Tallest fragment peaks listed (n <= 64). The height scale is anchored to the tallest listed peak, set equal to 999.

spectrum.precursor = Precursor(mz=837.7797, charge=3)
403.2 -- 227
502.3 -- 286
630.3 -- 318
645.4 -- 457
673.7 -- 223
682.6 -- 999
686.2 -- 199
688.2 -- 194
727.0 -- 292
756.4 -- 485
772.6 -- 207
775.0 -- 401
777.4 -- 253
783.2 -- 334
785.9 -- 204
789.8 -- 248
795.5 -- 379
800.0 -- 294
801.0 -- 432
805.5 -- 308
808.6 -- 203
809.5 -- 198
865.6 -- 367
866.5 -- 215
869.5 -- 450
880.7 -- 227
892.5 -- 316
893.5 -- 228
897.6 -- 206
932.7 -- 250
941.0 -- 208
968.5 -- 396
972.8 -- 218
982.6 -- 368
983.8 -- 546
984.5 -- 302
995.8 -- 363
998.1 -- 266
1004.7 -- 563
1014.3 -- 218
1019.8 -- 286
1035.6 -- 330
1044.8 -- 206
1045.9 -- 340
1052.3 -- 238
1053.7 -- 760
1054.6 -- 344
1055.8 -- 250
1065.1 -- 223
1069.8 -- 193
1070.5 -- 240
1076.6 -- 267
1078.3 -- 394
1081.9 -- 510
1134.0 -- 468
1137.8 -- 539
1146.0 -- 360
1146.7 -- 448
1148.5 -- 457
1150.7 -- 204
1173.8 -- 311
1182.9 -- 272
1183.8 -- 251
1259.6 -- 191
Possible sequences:
  K[Formyl]AEEEHLGILGPQLHADVGDKVK [45%]
  [Formyl]-KAEEEHLGILGPQLHADVGDKVK [20%]
These differ only in where the modification sits.
Observed mass: 2510.317 Da
Annotated peaks, taking the likeliest candidate: 645.4 y6; 968.5 y9; 682.6 y13(2+); 795.5 y15(2+); 880.7 y17(2+); 1078.3 y20(2+); 865.6 b7; 1035.6 b9; 1148.5 b10; 772.6 b14(2+); 983.8 b18(2+); 1069.8 b20(2+); 1134.0 b21(2+); 866.5 b7 13C

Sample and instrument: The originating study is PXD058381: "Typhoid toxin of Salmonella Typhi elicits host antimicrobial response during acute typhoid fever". Sample origin: Homo sapiens. Sample conditions: material: blood plasma, immunodepleted of 14 abundant proteins. Proteolysis was carried out with trypsin. MS2 spectra: CID, acquired on LTQ Orbitrap Elite. Fragment tolerance: 0.5 m/z.